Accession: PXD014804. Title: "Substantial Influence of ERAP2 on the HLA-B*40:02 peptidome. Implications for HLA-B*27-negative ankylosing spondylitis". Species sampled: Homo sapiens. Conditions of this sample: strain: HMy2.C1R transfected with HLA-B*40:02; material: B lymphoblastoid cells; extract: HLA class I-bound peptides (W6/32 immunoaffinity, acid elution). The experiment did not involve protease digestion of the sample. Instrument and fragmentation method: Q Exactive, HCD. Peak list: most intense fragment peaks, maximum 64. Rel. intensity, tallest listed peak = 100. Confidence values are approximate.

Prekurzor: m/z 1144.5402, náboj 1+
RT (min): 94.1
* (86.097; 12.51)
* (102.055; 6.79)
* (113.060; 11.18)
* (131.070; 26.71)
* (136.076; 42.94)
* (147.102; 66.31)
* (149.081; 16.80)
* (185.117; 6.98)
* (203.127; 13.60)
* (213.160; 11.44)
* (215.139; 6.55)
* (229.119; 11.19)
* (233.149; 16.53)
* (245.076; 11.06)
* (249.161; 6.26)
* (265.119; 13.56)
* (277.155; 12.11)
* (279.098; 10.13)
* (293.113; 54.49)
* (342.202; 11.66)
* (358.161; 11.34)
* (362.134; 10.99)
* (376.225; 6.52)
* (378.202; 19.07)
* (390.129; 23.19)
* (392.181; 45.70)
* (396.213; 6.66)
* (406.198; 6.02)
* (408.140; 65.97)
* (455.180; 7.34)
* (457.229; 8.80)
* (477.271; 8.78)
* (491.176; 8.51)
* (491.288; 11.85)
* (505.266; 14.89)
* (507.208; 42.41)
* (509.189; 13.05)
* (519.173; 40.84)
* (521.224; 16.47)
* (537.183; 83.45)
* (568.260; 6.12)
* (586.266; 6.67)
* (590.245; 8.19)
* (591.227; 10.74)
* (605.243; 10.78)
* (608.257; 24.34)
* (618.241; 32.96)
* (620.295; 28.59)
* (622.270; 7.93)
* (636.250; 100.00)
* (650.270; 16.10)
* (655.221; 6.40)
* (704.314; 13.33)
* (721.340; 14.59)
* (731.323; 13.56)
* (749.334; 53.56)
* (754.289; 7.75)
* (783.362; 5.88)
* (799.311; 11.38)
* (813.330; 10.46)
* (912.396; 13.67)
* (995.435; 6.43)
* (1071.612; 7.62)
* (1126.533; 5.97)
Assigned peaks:
233.15	y2
396.21	y3
245.08	b2
408.14	b3
537.18	b4
636.25	b5
749.33	b6
912.40	b7
215.14	y2-H2O
378.20	y3-H2O
491.29	y4-H2O
519.17	b4-H2O
618.24	b5-H2O
731.32	b6-H2O
995.44	b8-H2O
102.06	a1
509.19	a4
608.26	a5
721.34	a6
1126.53	p-H2O
213.16	int VL
229.12	int EV
249.16	int LY-CO
265.12	int YT
277.16	int LY
279.10	int DY
293.11	int YE
342.20	int EVL
376.23	int VLY
392.18	int YEV
477.27	int VLYT
505.27	int YEVL
507.21	int DYEV
86.10	Imm-L/I
136.08	Imm-Y
Candidate sequences: {"EDYEVLYTI": 0.99}
Modified residues: none
Theoretical neutral mass: 1143.5336 Da
Matched intensity: 68%
Bond coverage: 6 of 8
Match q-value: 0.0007
Protein match: Serine/threonine-protein kinase Nek2 (NEK2, P51955)
Position in protein: 6-14
Neutral mass: 1143.533 Da
Residues the ladder does not order: E1-D2, T8-I9